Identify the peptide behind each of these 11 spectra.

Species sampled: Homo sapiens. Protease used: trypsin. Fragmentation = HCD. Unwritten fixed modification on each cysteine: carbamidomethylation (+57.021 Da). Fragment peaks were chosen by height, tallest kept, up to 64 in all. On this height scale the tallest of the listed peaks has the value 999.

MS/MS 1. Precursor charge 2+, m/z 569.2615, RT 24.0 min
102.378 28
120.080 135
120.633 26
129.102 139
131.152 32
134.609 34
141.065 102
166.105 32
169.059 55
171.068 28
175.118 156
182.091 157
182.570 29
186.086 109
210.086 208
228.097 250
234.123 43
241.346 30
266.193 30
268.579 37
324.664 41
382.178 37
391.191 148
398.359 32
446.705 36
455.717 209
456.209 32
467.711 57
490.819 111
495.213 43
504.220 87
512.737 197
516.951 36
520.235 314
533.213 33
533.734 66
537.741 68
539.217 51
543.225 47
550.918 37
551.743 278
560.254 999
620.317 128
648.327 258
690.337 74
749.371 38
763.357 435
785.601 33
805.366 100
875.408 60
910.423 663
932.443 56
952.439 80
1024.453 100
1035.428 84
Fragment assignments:
mz,ion
560.254,precursor-18^2
910.423,y7
763.357,y6
520.235,y4
648.327,y5
228.097,b2
455.717,y7^2
210.086,b2-18
512.737,y8^2
175.118,y1
391.191,y3
120.080,immonium F
1024.453,y8
504.220,y8-17^2
324.664,y5^2
382.178,y6^2
446.705,y7-18^2
Peptide call: (+42.01)-ANFDKESER, 0.99
Matched intensity: 64%

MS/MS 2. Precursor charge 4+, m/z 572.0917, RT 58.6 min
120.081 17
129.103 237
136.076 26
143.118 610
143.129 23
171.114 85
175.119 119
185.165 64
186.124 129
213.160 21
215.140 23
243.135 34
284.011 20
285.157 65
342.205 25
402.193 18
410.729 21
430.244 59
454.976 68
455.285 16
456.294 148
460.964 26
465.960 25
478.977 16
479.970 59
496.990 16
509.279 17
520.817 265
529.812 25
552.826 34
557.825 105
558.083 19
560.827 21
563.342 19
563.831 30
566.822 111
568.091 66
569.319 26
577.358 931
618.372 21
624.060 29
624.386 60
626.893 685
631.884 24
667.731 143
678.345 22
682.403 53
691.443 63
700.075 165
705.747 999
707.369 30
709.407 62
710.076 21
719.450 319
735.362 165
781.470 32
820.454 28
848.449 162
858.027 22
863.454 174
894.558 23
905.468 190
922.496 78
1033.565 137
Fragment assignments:
mz,ion
705.747,y18^3
577.358,y10^2
626.893,y11^2
143.118,a2
719.450,y13^2
520.817,y9^2
905.468,b8
735.362,b6
848.449,b7
456.294,y8^2
667.731,y17^3
1033.565,b9
186.124,GK internal
175.119,y1
566.822,b10^2
171.114,b2
285.157,b3
185.165,VL-28 internal
430.244,y4
479.970,y13^3
682.403,y6-17
243.135,LE internal
781.470,y7-17
707.369,a6
624.060,y16^3
820.454,a7
136.076,immonium Y
460.964,y12^3
569.319,y5-17
342.205,VLE internal
215.140,LE-28 internal
894.558,y8-17
213.160,VL internal
402.193,NMR internal
455.285,VLEL internal
Peptide call: GINMRYLGKVLELVLRSPAR, 0.99
Matched intensity: 80%

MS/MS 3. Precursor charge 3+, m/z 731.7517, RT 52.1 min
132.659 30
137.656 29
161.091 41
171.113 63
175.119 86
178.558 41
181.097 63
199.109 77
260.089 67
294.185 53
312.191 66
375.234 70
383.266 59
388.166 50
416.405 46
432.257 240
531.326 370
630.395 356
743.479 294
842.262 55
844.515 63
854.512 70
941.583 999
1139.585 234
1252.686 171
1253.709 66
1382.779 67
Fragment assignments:
mz,ion
941.583,y9
531.326,y5
630.395,y6
743.479,y7
432.257,y4
1139.585,b11
175.119,y1
199.109,PT internal
375.234,y3
260.089,b3
312.191,IPT internal
181.097,PT-18 internal
171.113,GI internal
Peptide call: N(+0.98)GSLQRPLQSGIPTLVVGSLR, 0.98
Matched intensity: 78%

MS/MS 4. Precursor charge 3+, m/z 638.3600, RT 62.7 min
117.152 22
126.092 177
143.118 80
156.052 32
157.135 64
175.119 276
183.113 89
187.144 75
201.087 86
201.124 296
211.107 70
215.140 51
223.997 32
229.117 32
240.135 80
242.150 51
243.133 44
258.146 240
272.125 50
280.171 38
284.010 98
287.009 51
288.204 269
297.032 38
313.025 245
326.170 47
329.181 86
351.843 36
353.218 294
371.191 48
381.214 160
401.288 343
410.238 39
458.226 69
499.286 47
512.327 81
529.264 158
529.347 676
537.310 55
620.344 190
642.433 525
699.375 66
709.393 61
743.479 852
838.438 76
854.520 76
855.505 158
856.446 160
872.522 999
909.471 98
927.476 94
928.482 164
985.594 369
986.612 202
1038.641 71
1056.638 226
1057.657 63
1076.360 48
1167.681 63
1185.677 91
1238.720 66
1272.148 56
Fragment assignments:
mz,ion
872.522,y7
743.479,y6
529.347,y4
642.433,y5
401.288,y3
201.124,IS internal
175.119,y1
288.204,y2
258.146,GIS internal
1056.638,y9
928.482,b9
529.264,b5
855.505,y7-17
1185.677,y10
183.113,IS-18 internal
329.181,b6^2
201.087,AE internal
240.135,GIS-18 internal
854.520,y7-18
187.144,TL-28 internal
1038.641,y9-18
1238.720,y11-18
1167.681,y10-18
242.150,LQ internal
215.140,TL internal
272.125,b2
243.133,LE internal
Peptide call: (+43.01)-EVGISKAEALETLQIIR, 0.95
Matched intensity: 65%

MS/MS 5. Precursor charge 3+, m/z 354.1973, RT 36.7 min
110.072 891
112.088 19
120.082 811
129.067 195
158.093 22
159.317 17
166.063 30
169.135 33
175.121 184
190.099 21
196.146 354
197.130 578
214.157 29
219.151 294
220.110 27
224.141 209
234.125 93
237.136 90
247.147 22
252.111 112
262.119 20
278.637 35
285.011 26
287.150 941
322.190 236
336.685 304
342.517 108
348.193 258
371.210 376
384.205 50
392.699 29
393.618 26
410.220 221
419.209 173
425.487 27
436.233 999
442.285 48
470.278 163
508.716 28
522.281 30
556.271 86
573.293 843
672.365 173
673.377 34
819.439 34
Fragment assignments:
mz,ion
436.233,y3
287.150,y4^2
110.072,immonium H
573.293,y4
120.082,immonium F
371.210,b3-18
336.685,y5^2
219.151,FV-28 internal
348.193,precursor-18^3
322.190,y2
410.220,y6^2
224.141,b2-18
175.121,y1
419.209,y3-17
672.365,y5
470.278,b4-18
252.111,HN internal
234.125,NF-28 internal
237.136,VH internal
556.271,y4-17
384.205,FVH internal
278.637,y4-17^2
819.439,y6
214.157,a2
247.147,FV internal
158.093,y1-17
262.119,NF internal
112.088,immonium R-17
Peptide call: QIFVHNFR, 0.99
Matched intensity: 83%

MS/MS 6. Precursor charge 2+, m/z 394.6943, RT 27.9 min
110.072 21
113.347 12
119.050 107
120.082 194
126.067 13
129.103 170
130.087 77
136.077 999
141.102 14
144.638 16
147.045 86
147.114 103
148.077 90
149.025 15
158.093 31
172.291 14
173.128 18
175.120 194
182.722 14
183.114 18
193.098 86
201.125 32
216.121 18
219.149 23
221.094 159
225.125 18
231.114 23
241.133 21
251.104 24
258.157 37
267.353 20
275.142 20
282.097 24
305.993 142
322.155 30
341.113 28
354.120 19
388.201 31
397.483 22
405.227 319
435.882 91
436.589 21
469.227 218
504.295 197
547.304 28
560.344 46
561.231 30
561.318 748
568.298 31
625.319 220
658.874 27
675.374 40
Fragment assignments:
mz,ion
136.077,immonium Y
561.318,y5-64
405.227,y3-64
625.319,y5
469.227,y3
504.295,y4-64
120.082,immonium F
175.120,y1
221.094,b2
193.098,a2
258.157,y2-64
158.093,y1-17
568.298,y4
322.155,y2
Peptide call: YGVFM(+15.99)R, 0.99
Matched intensity: 69%

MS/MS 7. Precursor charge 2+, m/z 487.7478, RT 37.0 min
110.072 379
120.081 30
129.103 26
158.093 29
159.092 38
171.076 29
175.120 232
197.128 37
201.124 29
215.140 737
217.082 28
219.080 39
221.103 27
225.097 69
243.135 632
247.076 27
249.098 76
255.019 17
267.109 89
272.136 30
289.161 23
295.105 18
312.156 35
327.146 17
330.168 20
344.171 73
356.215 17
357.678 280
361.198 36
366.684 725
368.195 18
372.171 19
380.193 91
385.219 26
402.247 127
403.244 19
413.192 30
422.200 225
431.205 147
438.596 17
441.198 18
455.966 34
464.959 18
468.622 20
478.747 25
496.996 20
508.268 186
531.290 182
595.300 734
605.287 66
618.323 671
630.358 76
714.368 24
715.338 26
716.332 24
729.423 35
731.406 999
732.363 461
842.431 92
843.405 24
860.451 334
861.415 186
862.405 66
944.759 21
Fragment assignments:
mz,ion
731.406,y6
618.323,y5
860.451,y7
175.120,y1
531.290,y4
402.247,y3
842.431,y7-18
312.156,EIS-18 internal
272.136,y2-17
158.093,y1-17
385.219,y3-17
478.747,precursor-18^2
289.161,y2
330.168,EIS internal
Peptide call: (+43.01)-AEISELNR, 0.90
Matched intensity: 32%
Likely interfering peptide: IEHSFWR, 2+, precursor 487.75. Ions: b2 243.135, y2 361.198, b3 380.193, y3 508.268, y4 595.300, y5 732.363

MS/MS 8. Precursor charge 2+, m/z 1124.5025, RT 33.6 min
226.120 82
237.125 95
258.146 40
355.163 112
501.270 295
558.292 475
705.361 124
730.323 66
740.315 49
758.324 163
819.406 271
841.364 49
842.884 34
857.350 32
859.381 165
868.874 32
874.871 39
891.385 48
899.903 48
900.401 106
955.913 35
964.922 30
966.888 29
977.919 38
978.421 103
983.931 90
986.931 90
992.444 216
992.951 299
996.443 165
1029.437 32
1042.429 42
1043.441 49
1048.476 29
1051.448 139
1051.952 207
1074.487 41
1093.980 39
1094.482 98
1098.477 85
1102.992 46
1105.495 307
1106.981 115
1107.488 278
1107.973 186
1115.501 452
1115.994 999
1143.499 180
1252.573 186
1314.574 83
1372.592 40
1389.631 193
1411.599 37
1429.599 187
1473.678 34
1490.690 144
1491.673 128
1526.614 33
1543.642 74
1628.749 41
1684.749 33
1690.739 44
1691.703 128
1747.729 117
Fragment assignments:
mz,ion
1115.994,precursor-17^2
558.292,y5
1115.501,precursor-18^2
1105.495,y10
992.951,y18^2 13C
501.270,y4
819.406,y7
992.444,y18^2
1051.952,b19^2 13C
1389.631,y12
1429.599,b13
1252.573,y11
1143.499,b10
859.381,b8
996.443,b9
758.324,b7
1490.690,y13
1051.448,b19^2
705.361,y6
1747.729,b16
355.163,PQE internal
978.421,b9-18
237.125,a2
983.931,y18-17^2
986.931,b18^2
1314.574,b12
226.120,PQ internal
1543.642,b14
841.364,b8-18
740.315,b7-18
891.385,y16-17^2
899.903,y16^2
1042.429,b19-18^2
258.146,y2-18
1372.592,y12-17
977.919,b18-18^2
1411.599,b13-18
842.884,y15^2
1526.614,b14-17
1684.749,y15
1048.476,y9
Peptide call: TYGQNGHTHFGNDNFGPQEK, 0.99
Matched intensity: 79%

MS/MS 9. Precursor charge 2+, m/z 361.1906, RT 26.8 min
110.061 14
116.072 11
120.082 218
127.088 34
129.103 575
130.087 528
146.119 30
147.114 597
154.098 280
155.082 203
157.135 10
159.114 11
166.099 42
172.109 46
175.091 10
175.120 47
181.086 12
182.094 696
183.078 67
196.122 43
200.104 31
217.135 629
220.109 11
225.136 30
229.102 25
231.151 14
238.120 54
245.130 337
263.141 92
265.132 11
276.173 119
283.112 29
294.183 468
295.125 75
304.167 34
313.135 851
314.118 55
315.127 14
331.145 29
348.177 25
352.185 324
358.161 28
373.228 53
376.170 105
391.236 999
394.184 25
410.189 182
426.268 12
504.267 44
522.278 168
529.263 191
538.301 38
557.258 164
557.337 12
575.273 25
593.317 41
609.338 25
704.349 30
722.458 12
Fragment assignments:
mz,ion
391.236,y3
313.135,b3-18
182.094,b2-18
217.135,PF-28 internal
147.114,y1
129.103,y1-18
130.087,y1-17
294.183,y2
245.130,PF internal
352.185,precursor-18^2
120.082,immonium F
410.189,b4-18
522.278,y4
557.258,b5-18
276.173,y2-18
376.170,MPF internal
183.078,b2-17
314.118,b3-17
373.228,y3-18
172.109,a2
504.267,y4-18
593.317,y5
200.104,b2
331.145,b3
229.102,MP internal
575.273,b5
Peptide call: QAMPFK, 0.99
Matched intensity: 83%

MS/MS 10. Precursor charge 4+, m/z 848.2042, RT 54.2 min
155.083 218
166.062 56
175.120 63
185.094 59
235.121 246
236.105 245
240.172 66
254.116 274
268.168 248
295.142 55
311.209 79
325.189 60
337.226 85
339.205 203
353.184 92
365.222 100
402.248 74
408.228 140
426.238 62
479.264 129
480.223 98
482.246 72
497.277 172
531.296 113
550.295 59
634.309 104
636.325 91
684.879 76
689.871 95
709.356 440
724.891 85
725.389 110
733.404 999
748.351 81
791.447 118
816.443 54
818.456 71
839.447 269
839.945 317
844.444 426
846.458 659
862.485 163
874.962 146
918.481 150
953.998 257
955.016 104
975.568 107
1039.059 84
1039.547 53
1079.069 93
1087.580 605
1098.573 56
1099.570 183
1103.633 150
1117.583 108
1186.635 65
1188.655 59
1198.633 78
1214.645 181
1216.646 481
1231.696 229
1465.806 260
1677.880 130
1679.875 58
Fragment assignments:
mz,ion
733.404,y12^2
846.458,b9
1087.580,y20^2
1216.646,b13
839.945,y14^2 13C
839.447,y14^2
1465.806,y12
953.998,y17^2
268.168,GPI internal
235.121,PH internal
1231.696,y10
155.083,PG internal
339.205,PGLA internal
1099.570,b12-18
497.277,PGLASA internal
862.485,y7
918.481,y16^2
1103.633,y9
874.962,y15^2
1677.880,y14
791.447,y6
531.296,y4
725.389,y20^3
1117.583,b12
975.568,y8
365.222,PGPI internal
1079.069,y20-17^2
636.325,b7
724.891,y12-17^2
1039.059,y19^2
1198.633,b13-18
684.879,y11^2
402.248,y3
482.246,b5
175.120,y1
426.238,PGLAS internal
1188.655,a13
185.094,PS internal
816.443,y23^3
Peptide call: MPGPVPGPIPSSVPGLASAPDPHQQLAFLEINR, 0.99
Matched intensity: 71%

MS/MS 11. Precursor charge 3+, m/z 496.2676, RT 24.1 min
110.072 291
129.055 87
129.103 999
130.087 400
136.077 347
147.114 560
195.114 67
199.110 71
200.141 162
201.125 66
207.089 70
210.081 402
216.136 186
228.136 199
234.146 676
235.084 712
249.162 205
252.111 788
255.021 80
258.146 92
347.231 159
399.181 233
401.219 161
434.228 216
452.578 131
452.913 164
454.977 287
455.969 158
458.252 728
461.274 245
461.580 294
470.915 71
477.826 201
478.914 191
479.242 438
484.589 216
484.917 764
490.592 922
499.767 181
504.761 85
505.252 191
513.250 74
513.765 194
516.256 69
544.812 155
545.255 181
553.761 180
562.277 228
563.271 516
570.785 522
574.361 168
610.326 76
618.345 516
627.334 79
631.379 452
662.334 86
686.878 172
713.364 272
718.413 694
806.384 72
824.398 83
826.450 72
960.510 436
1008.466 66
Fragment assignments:
mz,ion
129.103,y1-18
490.592,precursor-17^3
252.111,b2
458.252,y13^3
235.084,b2-17
718.413,y7
234.146,y2
147.114,y1
570.785,b11^2
618.345,y12^2
631.379,y6
960.510,y10
130.087,y1-17
110.072,immonium H
461.274,y4
399.181,b3
562.277,b11-17^2
228.136,LN internal
513.765,b10^2
505.252,b10-17^2
216.136,y2-18
686.878,y13^2
574.361,y5
200.141,LN-28 internal
347.231,y3
544.812,y11^2
258.146,SGL internal
662.334,b13-17^2
504.761,b10-18^2
627.334,b12^2
201.125,LS internal
Peptide call: NHFKGGQSGLNLSK, 0.99
Matched intensity: 64%